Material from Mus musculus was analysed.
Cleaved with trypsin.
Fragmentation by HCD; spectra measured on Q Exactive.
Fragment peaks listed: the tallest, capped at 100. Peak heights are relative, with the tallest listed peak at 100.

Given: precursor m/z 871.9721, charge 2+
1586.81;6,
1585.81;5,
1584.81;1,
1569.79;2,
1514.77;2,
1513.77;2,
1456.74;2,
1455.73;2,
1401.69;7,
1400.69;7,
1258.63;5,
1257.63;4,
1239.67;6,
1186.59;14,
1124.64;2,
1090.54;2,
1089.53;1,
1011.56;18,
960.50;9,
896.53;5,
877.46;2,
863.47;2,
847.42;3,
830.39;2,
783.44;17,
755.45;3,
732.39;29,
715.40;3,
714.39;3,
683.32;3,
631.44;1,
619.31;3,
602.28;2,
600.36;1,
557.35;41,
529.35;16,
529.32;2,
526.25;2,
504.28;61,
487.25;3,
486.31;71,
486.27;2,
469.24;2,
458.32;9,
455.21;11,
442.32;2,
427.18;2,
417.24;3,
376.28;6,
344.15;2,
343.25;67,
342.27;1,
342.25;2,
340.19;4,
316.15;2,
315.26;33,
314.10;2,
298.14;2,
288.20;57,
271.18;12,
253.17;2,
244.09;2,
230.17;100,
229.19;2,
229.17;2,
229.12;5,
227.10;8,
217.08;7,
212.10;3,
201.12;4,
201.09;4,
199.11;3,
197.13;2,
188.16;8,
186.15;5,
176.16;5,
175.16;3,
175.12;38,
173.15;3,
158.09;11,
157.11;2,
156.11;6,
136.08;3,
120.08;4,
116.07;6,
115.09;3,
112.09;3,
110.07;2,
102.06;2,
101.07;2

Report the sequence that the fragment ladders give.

The neutral mass is 1741.930 Da for the 2+ precursor at m/z 871.9721.

Take water plus a proton (19.018) as the start and read the y series from the C-terminus:
y1 175.12: +156.10 = R
y2 288.20: +113.08 = L/I
y3 417.24: +129.04 = E
y4 504.28: +87.04 = S
y5 619.31: +115.03 = D
y6 732.39: +113.08 = L/I
y7 847.42: +115.03 = D
y8 960.50: +113.08 = L/I
y9 1089.53: +129.03 = E
y10 1186.59: +97.06 = P
y11 1257.63: +71.04 = A
y12 1400.69: +143.06 = E(+14.02)
Spacing between the final y ion and MH+: 342.25 = L/I with the terminal +229.16

Beginning at a proton (1.007), read the b ions from the N-terminus:
b1 343.25: +342.24 = L/I with the terminal +229.16
b2 486.31: +143.06 = E(+14.02)
b3 557.35: +71.04 = A
b5 783.44: +226.09 = a gap that could be E + P
b6 896.53: +113.09 = L/I
b7 1011.56: +115.03 = D
b8 1124.64: +113.08 = L/I
b9 1239.67: +115.03 = D
b11 1455.73: +216.06 = a gap that could be D + T, or E + S
The gap from the last b ion to the whole peptide (MH+, less water) is 269.20, which corresponds to a gap that could be L/I + R

Assigned peptide (tmt)-LE(me)APELDLDSELR, theoretical mass 1741.930 Da. Note that the steps do not separate L from I.

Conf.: probable, 90%
Assignments: {"intact tag": 230.17, "b(2)": 486.31, "b(1)": 343.25, "y(4)": 504.28, "y(2)": 288.20, "b(3)": 557.35, "y(1)": 175.12, "a(1)": 315.26, "y(6)": 732.39, "b(7)": 1011.56, "b(5)": 783.44, "a(3)": 529.35, "y(10)": 1186.59, "y(2)-NH3": 271.18, "int. PELD": 455.21, "y(1)-NH3": 158.09, "a(2)": 458.32, "y(8)": 960.50, "int. PE": 227.10, "y(12) 13C": 1401.69, "int. SE": 217.08, "y(12)": 1400.69, "b(9)": 1239.67, "b(6)": 896.53, "y(11) 13C": 1258.63, "int. LD": 229.12, "int. LD-CO": 201.12, "y(11)": 1257.63, "int. PEL": 340.19, "int. PELDLD": 683.32, "immonium R-NH3": 112.09, "int. PE-CO": 199.11, "y(5)": 619.31, "a(5)": 755.45, "y(7)": 847.42, "y(4)-NH3": 487.25, "y(3)": 417.24, "y(4)-H2O": 486.27, "b(8)": 1124.64, "y(5)-NH3": 602.28, "immonium E": 102.06, "b(11) 13C": 1456.74, "int. LDS": 316.15, "precursor-NH3++": 863.47, "y(7)-NH3": 830.39, "int. APE": 298.14, "int. DLD": 344.15, "b(11)": 1455.73, "y(1)-H2O": 157.11, "y(9)": 1089.53}